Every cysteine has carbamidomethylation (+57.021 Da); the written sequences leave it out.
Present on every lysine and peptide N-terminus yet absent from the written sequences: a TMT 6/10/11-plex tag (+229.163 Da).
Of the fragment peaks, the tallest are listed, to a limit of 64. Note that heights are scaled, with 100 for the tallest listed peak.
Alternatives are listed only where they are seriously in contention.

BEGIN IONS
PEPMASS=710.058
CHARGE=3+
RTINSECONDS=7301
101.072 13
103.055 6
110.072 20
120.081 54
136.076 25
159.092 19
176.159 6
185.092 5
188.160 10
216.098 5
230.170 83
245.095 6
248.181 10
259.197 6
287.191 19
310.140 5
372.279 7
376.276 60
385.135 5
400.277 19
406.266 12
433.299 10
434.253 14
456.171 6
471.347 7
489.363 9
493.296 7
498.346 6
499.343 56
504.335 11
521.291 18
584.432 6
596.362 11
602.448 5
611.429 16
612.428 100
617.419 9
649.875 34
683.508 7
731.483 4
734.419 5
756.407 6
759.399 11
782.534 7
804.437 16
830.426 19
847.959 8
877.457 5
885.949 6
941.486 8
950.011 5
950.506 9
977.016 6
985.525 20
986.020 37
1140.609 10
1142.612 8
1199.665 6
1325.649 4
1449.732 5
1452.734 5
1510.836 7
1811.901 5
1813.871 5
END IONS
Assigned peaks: -
Candidate peptides: unidentified
Neutral mass: 2127.152 Da

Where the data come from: Sample: Canis lupus familiaris. Experimental condition: material: blood plasma. Protease used: trypsin. Instrument: Q Exactive Plus.